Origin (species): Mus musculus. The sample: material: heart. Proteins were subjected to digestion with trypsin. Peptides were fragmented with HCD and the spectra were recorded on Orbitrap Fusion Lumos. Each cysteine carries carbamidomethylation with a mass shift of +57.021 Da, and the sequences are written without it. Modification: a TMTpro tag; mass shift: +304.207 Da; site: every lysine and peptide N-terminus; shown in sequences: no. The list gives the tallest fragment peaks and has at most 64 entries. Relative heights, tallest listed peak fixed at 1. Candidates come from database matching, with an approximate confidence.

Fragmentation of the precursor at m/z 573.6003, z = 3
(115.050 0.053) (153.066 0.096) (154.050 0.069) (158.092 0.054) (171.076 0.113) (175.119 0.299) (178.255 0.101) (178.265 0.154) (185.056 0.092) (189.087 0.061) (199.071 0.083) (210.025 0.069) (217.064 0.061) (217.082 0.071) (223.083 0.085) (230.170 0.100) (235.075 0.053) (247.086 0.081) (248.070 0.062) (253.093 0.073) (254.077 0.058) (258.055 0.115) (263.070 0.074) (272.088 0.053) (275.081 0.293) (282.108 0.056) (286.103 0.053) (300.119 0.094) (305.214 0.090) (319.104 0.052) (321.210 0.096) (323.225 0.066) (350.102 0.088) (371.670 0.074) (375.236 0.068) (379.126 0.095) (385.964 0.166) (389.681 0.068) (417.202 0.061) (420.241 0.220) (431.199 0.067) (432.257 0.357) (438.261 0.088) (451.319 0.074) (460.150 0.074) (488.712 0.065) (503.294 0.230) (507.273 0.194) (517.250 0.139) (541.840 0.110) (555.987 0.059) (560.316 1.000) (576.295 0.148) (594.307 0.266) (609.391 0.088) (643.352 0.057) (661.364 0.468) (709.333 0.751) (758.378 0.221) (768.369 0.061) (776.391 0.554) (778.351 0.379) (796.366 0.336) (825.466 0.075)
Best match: DSSDSM(ox)DTGAGSIR [firm, 99%]
Modifications: oxidation on M6
Theoretical neutral mass: 1717.7749 Da
Precursor mass error: +2.4 ppm
Cleavages seen: 12 of 13
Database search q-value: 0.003
Organism: Mus musculus
Precursor neutral mass: 1717.779 Da
Cleavage: one end was not made by the enzyme
Annotation: 175.119 -> y_1 | 375.236 -> y_3 | 432.257 -> y_4 | 503.294 -> y_5 | 560.316 -> y_6 | 661.364 -> y_7 | 776.391 -> y_8 | 420.241 -> b_1 | 507.273 -> b_2 | 594.307 -> b_3 | 709.333 -> b_4 | 796.366 -> b_5 | 158.092 -> y_1-NH3 | 643.352 -> y_7-H2O | 758.378 -> y_8-H2O | 576.295 -> b_3-H2O | 778.351 -> b_5-H2O | 768.369 -> a_5 | 189.087 -> internal DT-CO | 199.071 -> internal DT-H2O | 217.064 -> internal SM(ox)-H2O | 217.082 -> internal DT | 235.075 -> internal SM(ox) | 263.070 -> internal M(ox)D | 350.102 -> internal DSM(ox) | 305.214 -> cleaved tag